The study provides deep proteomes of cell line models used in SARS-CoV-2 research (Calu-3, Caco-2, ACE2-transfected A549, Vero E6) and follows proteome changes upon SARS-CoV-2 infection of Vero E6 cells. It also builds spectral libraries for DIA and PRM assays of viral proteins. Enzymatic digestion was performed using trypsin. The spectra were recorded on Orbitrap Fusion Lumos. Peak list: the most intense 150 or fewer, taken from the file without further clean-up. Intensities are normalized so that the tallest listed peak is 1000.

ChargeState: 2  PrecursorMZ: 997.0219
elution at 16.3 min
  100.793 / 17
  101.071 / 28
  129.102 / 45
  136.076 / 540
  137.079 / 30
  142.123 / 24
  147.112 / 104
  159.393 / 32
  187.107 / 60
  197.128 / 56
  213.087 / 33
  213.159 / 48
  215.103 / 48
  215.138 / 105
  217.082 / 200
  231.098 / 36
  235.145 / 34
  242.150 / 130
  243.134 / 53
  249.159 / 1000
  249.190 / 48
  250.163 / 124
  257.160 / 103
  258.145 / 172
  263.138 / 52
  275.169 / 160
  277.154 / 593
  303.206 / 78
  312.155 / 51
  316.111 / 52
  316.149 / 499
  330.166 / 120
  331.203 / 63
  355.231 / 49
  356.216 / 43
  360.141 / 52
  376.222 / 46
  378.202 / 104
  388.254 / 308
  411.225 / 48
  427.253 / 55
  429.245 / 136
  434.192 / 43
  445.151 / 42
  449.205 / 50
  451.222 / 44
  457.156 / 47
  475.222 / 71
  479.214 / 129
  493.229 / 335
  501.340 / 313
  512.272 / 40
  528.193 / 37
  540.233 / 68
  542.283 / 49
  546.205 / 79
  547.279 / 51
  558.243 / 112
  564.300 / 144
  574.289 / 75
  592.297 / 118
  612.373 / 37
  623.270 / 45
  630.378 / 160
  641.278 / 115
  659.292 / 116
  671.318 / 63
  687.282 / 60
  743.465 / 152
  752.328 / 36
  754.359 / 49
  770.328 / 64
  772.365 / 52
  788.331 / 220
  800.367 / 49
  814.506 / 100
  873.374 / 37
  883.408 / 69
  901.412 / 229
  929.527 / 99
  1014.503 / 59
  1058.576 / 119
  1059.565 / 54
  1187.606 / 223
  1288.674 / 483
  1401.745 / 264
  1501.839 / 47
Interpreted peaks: 249.159 [a(2)], 277.154 [b(2)], 136.076 [imm(Y)], 316.149 [int(TDV)], 1288.674 [y(11)], 493.229 [b(4)], 501.340 [y(4)], 388.254 [y(3)], 1401.745 [y(12)], 1187.606 [y(10)], 217.082 [int(TD)], 258.145 [y(2)-NH3], 630.378 [y(5)], 275.169 [y(2)], 743.465 [y(6)], 564.300 [a(5)], 242.150 [int(LQ)], 250.163 [a(2) iso1], 330.166 [int(ITD)], 1058.576 [y(9)], 592.297 [b(5)], 215.138 [int(IT)], 147.112 [y(1)], 378.202 [b(3)], 257.160 [y(2)-H2O], 814.506 [y(7)], 929.527 [y(8)], 574.289 [b(5)-H2O], 475.222 [b(4)-H2O], 187.107 [int(DV-CO)], 197.128 [int(IT-H2O)], 427.253 [int(ALEI)], 243.134 [int(LE)], 316.111 [int(EDA)], 360.141 [int(TEE)], 312.155 [int(ITD-H2O)], 355.231 [int(ILQ)], 213.159 [int(VL)], 215.103 [int(DV)], 129.102 [y(1)-H2O], 356.216 [int(LEI)], 612.373 [y(5)-H2O], 231.098 [int(TE)], 213.087 [int(TE-H2O)], 137.079 [imm(Y) iso1], 101.071 [imm(Q)]
Likeliest peptide: YITDVLTEEDALEILQK, 99%
Mods: none
Chemical formula: C89H145N19O32
Precursor mass error: -0.5 ppm
Intensity explained: 74%
Measured neutral mass: 1992.029 Da
Residues whose order the peaks leave open: Y1-I2